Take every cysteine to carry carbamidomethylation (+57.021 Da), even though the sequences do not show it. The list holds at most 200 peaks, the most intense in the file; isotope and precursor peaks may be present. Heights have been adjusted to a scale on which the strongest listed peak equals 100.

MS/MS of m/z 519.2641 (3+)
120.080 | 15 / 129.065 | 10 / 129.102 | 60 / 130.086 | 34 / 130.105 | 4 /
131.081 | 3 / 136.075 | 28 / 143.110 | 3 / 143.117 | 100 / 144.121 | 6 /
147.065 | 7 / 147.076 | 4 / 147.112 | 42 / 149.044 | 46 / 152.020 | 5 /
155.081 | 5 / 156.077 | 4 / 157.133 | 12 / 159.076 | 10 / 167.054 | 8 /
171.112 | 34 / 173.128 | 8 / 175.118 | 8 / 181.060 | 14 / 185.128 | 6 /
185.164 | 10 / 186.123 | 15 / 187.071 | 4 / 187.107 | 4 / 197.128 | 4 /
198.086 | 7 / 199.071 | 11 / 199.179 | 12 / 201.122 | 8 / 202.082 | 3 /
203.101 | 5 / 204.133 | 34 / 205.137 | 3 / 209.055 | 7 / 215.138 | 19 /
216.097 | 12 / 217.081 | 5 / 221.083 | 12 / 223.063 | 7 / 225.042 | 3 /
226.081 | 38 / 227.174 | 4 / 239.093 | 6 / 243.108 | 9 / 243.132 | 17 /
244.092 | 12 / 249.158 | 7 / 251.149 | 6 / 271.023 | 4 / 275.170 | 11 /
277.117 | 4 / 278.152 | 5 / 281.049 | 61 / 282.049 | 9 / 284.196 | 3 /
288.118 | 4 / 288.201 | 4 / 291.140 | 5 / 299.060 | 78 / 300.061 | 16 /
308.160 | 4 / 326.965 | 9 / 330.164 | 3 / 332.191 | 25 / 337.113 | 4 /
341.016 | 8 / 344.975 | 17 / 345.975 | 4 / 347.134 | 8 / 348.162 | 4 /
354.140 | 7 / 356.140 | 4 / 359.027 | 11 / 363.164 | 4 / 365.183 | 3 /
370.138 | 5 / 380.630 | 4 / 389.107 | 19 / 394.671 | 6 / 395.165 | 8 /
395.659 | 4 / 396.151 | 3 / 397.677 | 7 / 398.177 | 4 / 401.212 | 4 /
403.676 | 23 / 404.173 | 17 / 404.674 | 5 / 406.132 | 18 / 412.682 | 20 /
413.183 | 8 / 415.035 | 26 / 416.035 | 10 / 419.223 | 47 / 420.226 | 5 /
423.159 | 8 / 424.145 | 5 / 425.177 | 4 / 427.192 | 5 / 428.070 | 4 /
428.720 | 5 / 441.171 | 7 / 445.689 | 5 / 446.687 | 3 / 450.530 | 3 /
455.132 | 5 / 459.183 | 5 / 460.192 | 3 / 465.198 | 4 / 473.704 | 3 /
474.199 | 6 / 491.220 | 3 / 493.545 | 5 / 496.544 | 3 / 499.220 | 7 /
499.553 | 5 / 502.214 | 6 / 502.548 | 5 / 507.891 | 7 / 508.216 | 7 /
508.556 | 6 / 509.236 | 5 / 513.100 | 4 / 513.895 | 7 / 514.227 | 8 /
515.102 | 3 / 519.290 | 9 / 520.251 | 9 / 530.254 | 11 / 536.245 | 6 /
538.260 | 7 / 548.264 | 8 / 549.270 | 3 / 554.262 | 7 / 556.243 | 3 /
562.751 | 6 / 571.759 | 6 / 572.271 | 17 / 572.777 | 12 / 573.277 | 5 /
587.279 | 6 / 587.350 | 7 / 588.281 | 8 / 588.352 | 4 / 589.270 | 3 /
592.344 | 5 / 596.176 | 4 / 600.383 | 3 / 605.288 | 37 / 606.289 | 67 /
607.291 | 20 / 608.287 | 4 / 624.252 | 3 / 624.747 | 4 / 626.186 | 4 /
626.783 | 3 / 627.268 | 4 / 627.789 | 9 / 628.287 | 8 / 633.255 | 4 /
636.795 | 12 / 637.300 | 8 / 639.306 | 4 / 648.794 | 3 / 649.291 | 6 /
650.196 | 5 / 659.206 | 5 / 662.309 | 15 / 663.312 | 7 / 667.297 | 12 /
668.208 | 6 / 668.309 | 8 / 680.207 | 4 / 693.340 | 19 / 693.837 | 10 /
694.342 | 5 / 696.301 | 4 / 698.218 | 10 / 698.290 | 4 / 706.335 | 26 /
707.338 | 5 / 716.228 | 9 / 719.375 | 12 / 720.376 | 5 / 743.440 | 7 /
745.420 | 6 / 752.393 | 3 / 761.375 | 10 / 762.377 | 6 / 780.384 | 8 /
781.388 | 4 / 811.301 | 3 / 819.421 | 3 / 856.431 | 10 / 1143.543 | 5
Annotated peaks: 129.102 [y1-H2O] | 130.086 [y1-NH3] | 130.105 [y1-H2O isotope] | 143.117 [a2] | 144.121 [a2 isotope] | 147.112 [y1] | 171.112 [b2] | 278.152 [y2] | 284.196 [b3] | 288.118 [internal ESA] | 330.164 [internal LES] | 348.162 [y3-NH3] | 365.183 [y3] | 425.177 [internal SAEH] | 428.720 [y8++] | 509.236 [y5] | 572.271 [y11++] | 572.777 [y11++ isotope] | 573.277 [y11++ 2nd isotope] | 588.281 [y6-H2O] | 606.289 [y6] | 607.291 [y6 isotope] | 627.789 [y12-H2O++] | 628.287 [y12-H2O++ isotope] | 636.795 [y12++] | 637.300 [y12++ isotope] | 693.340 [y13++] | 693.837 [y13++ isotope] | 694.342 [y13++ 2nd isotope] | 719.375 [y7] | 720.376 [y7 isotope] | 856.431 [y8] | 1143.543 [y11]
Sequences that fit:
1. AVLESAEHLPGSSMK (99%)
Modified residues: none | Elemental formula: C66H110N18O23S | Precursor mass error: -0.5 ppm | Share of listed intensity explained: 26% | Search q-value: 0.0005 | Protein match: Protein phosphatase 1 regulatory subunit 3A (Ppp1r3a, Q99MR9) | Location: 130-144 | Species: Mus musculus | Precursor neutral mass: 1554.770 Da | Stretches of unproven order: A1-V2, S5-E7, G11-S12

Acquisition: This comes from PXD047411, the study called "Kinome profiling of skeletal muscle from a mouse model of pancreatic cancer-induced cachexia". Biological source: Mus musculus. Experimental condition: strain: C57BL/6J; material: quadriceps muscle; extract: multiplexed kinase inhibitor bead enrichment. Cleaved with trypsin. Instrument used: Q Exactive HF. Fragmentation used: HCD.